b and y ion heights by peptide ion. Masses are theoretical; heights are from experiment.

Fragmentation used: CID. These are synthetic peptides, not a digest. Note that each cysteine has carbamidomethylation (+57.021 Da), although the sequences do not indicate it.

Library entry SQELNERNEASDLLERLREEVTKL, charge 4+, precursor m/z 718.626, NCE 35
216.0979(2%) (b2)
260.1969(1%) (y2)
292.1713(1%) (y7 3+)
295.1814(1%) (y5 2+)
329.8660(1%) (y8 3+)
345.1405(2%) (b3)
361.2445(1%) (y3)
381.8997(1%) (y9 3+)
429.2092(1%) (b7 2+)
437.7533(1%) (y7 2+)
458.2245(1%) (b4)
460.3130(1%) (y4)
462.6086(1%) (y11 3+)
486.2307(1%) (b8 2+)
500.3032(9%) (y12 3+)
538.6456(1%) (y13 3+)
550.7520(1%) (b9 2+)
567.6562(1%) (y14 3+)
572.2675(2%) (b5)
572.3458(2%) (y9 2+)
586.2706(1%) (b10 2+)
589.3555(1%) (y5)
591.3353(2%) (y15 3+)
628.9731(1%) (b16 3+)
629.7866(2%) (b11 2+)
634.3495(1%) (y16 3+)
636.8671(1%) (y10 2+)
666.6677(1%) (b17 3+)
672.3638(2%) (y17 3+)
693.4092(4%) (y11 2+)
701.3101(7%) (b6)
718.7014(1%) (b18 3+)
724.3975(3%) (y18 3+)
743.8420(1%) (b13 2+)
749.9512(8%) (y12 2+)
761.7156(5%) (b19 3+)
767.4117(5%) (y19 3+)
800.3841(5%) (b14 2+)
805.4260(21%) (y20 3+)
807.4647(2%) (y13 2+)
837.7526(8%) (b21 3+)
843.1207(39%) (y21 3+)
850.9807(9%) (y14 2+)
857.4112(2%) (b7)
871.4352(9%) (b22 3+)
874.4993(4%) (y7)
886.1349(100%) (y22 3+)
886.4993(100%) (y15 2+)
914.1335(31%) (b23 3+)
928.8210(2%) (y23 3+)
942.9559(1%) (b16 2+)
951.0206(1%) (y16 2+)
971.4541(1%) (b8)
987.5833(1%) (y8)
1008.0420(2%) (y17 2+)
1077.5486(1%) (b18 2+)
1086.0925(1%) (y18 2+)
1100.4967(1%) (b9)
1142.0698(1%) (b19 2+)
1150.6139(1%) (y19 2+)
1171.5338(1%) (b10)
1206.5911(1%) (b20 2+)
1207.6354(1%) (y20 2+)
1256.1254(1%) (b21 2+)
1258.5658(1%) (b11)
1272.7271(1%) (y10)
1373.5928(1%) (b12)
1385.8110(1%) (y11)
1486.6769(1%) (b13)
1728.8035(1%) (b15)

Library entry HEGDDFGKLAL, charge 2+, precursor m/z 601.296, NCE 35
203.1390(3%) (y2)
251.1734(1%) (y5 2+)
267.1088(18%) (b2)
316.2231(2%) (y3)
324.1302(2%) (b3)
324.7076(1%) (y6 2+)
351.1299(1%) (b6 2+)
379.6407(1%) (b7 2+)
382.2211(1%) (y7 2+)
439.1572(8%) (b4)
443.6881(9%) (b8 2+)
444.3181(9%) (y4)
468.2453(3%) (y9 2+)
500.2302(44%) (b9 2+)
501.3395(5%) (y5)
532.7666(2%) (y10 2+)
535.7487(100%) (b10 2+)
554.1841(28%) (b5)
648.4079(18%) (y6)
701.2526(13%) (b6)
758.2740(14%) (b7)
763.4349(5%) (y7)
878.4618(2%) (y8)
886.3690(32%) (b8)
935.4833(24%) (y9)
999.4531(3%) (b9)
1064.5259(7%) (y10)
1070.4901(2%) (b10)

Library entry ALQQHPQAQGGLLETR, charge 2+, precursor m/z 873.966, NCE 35
276.1666(6%) (y2)
313.1870(2%) (b3)
405.2092(5%) (y3)
437.2431(1%) (y8 2+)
441.2456(3%) (b4)
518.2933(4%) (y4)
530.2701(1%) (b10 2+)
558.7809(1%) (b11 2+)
578.3045(27%) (b5)
585.3173(6%) (y11 2+)
615.3229(1%) (b12 2+)
631.3774(3%) (y5)
653.8467(8%) (y12 2+)
671.8649(56%) (b13 2+)
675.3573(2%) (b6)
688.3988(3%) (y6)
736.3862(2%) (b14 2+)
745.4203(12%) (y7)
781.9053(3%) (y14 2+)
803.4158(5%) (b7)
838.4474(4%) (y15 2+)
874.4530(1%) (b8)
944.5160(8%) (y9)
1002.5115(6%) (b9)
1059.5330(1%) (b10)
1072.5746(3%) (y10)
1116.5544(1%) (b11)
1169.6273(100%) (y11)
1229.6385(2%) (b12)
1306.6863(10%) (y12)
1342.7227(13%) (b13)
1434.7448(1%) (y13)
1471.7653(5%) (b14)
1572.8129(1%) (b15)

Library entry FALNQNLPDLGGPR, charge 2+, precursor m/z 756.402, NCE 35
219.1128(1%) (b2)
272.1717(4%) (y2)
329.1932(5%) (y3)
332.1969(2%) (b3)
356.1928(4%) (y7 2+)
386.2146(12%) (y4)
446.2398(4%) (b4)
499.2987(12%) (y5)
533.7856(2%) (y10 2+)
574.2984(6%) (b5)
590.8071(8%) (y11 2+)
614.3256(7%) (y6)
647.3491(39%) (y12 2+)
682.8677(9%) (y13 2+)
688.3413(7%) (b6)
711.3784(100%) (y7)
801.4254(19%) (b7)
824.4625(20%) (y8)
898.4781(3%) (b8)
938.5054(25%) (y9)
1013.5051(11%) (b9)
1066.5640(10%) (y10)
1126.5891(7%) (b10)
1180.6069(6%) (y11)
1183.6106(3%) (b11)
1240.6321(3%) (b12)
1293.6909(2%) (y12)
1337.6848(5%) (b13)
1364.7281(5%) (y13)

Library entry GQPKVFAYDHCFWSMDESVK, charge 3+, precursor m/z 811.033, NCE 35
246.1812(2%) (y2)
283.1401(1%) (b3)
289.1450(1%) (y5 2+)
329.1896(1%) (b6 2+)
333.2133(6%) (y3)
364.7081(1%) (b7 2+)
398.1813(1%) (y7 2+)
411.2350(2%) (b4)
446.2398(11%) (b8 2+)
462.2558(11%) (y4)
503.7533(1%) (b9 2+)
510.3035(8%) (b5)
572.2827(7%) (b10 2+)
577.2828(6%) (y5)
644.7704(8%) (y10 2+)
652.2980(18%) (b11 2+)
657.3719(4%) (b6)
708.3232(8%) (y6)
713.2999(32%) (y11 2+)
725.8323(23%) (b12 2+)
728.4090(5%) (b7)
770.8134(11%) (y12 2+)
795.3553(27%) (y7)
818.8719(2%) (b13 2+)
852.3451(6%) (y13 2+)
862.3879(5%) (b14 2+)
887.8636(12%) (y14 2+)
891.4723(6%) (b8)
927.9081(2%) (b15 2+)
961.3978(38%) (y15 2+)
981.4346(28%) (y8)
985.4216(19%) (b16 2+)
1006.4993(19%) (b9)
1049.9430(4%) (b17 2+)
1074.9795(9%) (y17 2+)
1093.4590(8%) (b18 2+)
1123.5059(100%) (y18 2+)
1128.5031(31%) (y9)
1142.9932(5%) (b19 2+)
1143.5582(10%) (b10)
1187.5352(1%) (y19 2+)
1288.5337(13%) (y10)
1425.5925(3%) (y11)
1540.6195(1%) (y12)

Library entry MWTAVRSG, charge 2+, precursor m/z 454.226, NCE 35
163.0713(1%) (y2)
245.1426(1%) (y5 2+)
295.6665(1%) (y6 2+)
318.1271(60%) (b2)
319.1725(17%) (y3)
373.1943(4%) (b6 2+)
388.7061(5%) (y7 2+)
416.7104(3%) (b7 2+)
418.2408(11%) (y4)
419.1747(11%) (b3)
489.2780(16%) (y5)
490.2119(7%) (b4)
589.2803(4%) (b5)
590.3256(100%) (y6)
745.3814(4%) (b6)
776.4050(9%) (y7)
832.4134(1%) (b7)

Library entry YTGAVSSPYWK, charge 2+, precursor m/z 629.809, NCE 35
265.1183(17%) (b2)
322.1397(5%) (b3)
333.1921(3%) (y2)
384.1898(1%) (y6 2+)
393.1768(19%) (b4)
433.7240(1%) (y7 2+)
469.2425(1%) (y8 2+)
492.2453(33%) (b5)
496.2554(1%) (y3)
497.7533(2%) (y9 2+)
548.2771(5%) (y10 2+)
579.2773(6%) (b6)
593.3082(19%) (y4)
666.3093(3%) (b7)
680.3402(26%) (y5)
763.3621(1%) (b8)
767.3723(100%) (y6)
866.4407(45%) (y7)
926.4254(2%) (b9)
937.4778(5%) (y8)
994.4993(57%) (y9)
1095.5470(4%) (y10)
1112.5048(4%) (b10)

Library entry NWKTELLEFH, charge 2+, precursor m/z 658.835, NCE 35
301.1295(22%) (b2)
303.1452(37%) (y2)
330.1610(1%) (b5 2+)
394.2029(3%) (y6 2+)
429.2245(6%) (b3)
432.1878(20%) (y3)
443.2451(1%) (b7 2+)
507.7664(1%) (b8 2+)
508.7742(35%) (y8 2+)
530.2722(12%) (b4)
545.2719(21%) (y4)
581.3006(1%) (b9 2+)
601.8138(32%) (y9 2+)
658.3559(1%) (y5)
659.3148(1%) (b5)
772.3988(10%) (b6)
787.3985(23%) (y6)
885.4828(16%) (b7)
888.4462(100%) (y7)
1014.5255(22%) (b8)
1016.5411(56%) (y8)
1161.5939(28%) (b9)
1202.6205(1%) (y9)

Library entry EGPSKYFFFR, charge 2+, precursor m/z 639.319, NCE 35
187.0713(1%) (b2)
250.1292(1%) (b5 2+)
284.1241(1%) (b3)
322.1874(5%) (y2)
371.1561(1%) (b4)
390.1974(1%) (y5 2+)
405.1951(1%) (b7 2+)
454.2449(5%) (y6 2+)
469.2558(13%) (y3)
497.7609(2%) (y7 2+)
499.2511(2%) (b5)
546.2873(37%) (y8 2+)
552.2635(1%) (b9 2+)
574.7980(100%) (y9 2+)
616.3242(31%) (y4)
662.3144(3%) (b6)
779.3875(71%) (y5)
809.3828(2%) (b7)
907.4825(10%) (y6)
956.4512(1%) (b8)
994.5145(5%) (y7)
1091.5673(2%) (y8)
1103.5197(2%) (b9)
1148.5887(1%) (y9)

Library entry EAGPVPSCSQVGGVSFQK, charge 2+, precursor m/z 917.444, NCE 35
258.1085(1%) (b3)
275.1714(1%) (y2)
355.1612(1%) (b4)
422.2398(2%) (y3)
454.2296(8%) (b5)
475.2587(1%) (y9 2+)
509.2718(16%) (y4)
551.2824(1%) (b6)
598.7900(1%) (y11 2+)
608.3402(2%) (y5)
638.3144(1%) (b7)
642.3061(1%) (y12 2+)
665.3617(4%) (y6)
690.8325(52%) (y13 2+)
722.3832(22%) (y7)
740.3666(1%) (y14 2+)
788.8931(8%) (y15 2+)
798.3451(1%) (b8)
817.4037(32%) (y16 2+)
821.4516(6%) (y8)
852.9223(1%) (y17 2+)
885.3771(3%) (b9)
949.5101(2%) (y9)
1013.4357(2%) (b10)
1036.5422(5%) (y10)
1112.5040(8%) (b11)
1169.5255(2%) (b12)
1196.5729(5%) (y11)
1226.5470(1%) (b13)
1283.6049(4%) (y12)
1325.6155(9%) (b14)
1380.6576(100%) (y13)
1412.6475(1%) (b15)
1479.7261(1%) (y14)
1559.7158(1%) (b16)
1633.8003(1%) (y16)
1687.7744(2%) (b17)